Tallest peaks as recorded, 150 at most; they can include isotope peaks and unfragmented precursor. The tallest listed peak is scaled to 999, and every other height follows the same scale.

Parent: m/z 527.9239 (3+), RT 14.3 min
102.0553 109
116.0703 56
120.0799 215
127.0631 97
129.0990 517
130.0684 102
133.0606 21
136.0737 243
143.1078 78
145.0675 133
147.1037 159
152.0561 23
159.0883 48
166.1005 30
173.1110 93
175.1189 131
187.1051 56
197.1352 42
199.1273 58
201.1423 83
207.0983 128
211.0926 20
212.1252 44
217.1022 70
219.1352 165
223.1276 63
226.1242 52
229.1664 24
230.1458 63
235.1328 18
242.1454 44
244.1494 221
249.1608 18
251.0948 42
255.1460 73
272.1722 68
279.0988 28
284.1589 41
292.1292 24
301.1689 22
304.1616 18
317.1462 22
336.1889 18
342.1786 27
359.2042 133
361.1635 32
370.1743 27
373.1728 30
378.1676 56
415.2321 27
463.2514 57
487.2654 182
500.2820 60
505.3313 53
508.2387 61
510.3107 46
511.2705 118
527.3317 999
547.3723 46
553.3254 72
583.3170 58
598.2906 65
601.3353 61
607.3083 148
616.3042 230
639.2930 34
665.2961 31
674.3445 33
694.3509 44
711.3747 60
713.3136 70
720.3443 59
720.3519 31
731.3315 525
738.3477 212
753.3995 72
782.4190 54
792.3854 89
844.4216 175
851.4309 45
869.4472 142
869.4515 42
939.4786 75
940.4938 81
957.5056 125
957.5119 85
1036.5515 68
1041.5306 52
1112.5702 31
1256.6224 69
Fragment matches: 175.1189 is y1 +R, 272.1722 is y2 +P, 359.2042 is y3 +S, 487.2654 is y4 +Q, 616.3042 is y5 +E, 731.3315 is y6 +D, 844.4216 is y7 +I, 230.1458 is b2 +TK, 508.2387 is b4 +YD, 607.3083 is b5 +V, 304.1616 is b5²⁺, 738.3477 is b6 +M, 851.4309 is b7 +I, 255.1460 is y2-NH3, 342.1786 is y3-NH3, 235.1328 is y4-H2O²⁺, 598.2906 is y5-H2O, 713.3136 is y6-H2O, 720.3443 is b6-H2O, 361.1635 is b6-NH3²⁺, 378.1676 is internal YDV, 102.0553 is imm(E), 136.0737 is imm(Y)
Assignment: TKYDVMIDEQSPR
Confidence: 0.99
Next best: none close
Mods: none
Elemental formula: C67H108N18O24S
Calculated mass: 1580.7505 Da
Precursor mass error: -0.4 ppm
Matched intensity: 32%
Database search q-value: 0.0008

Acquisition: Enzyme: trypsin.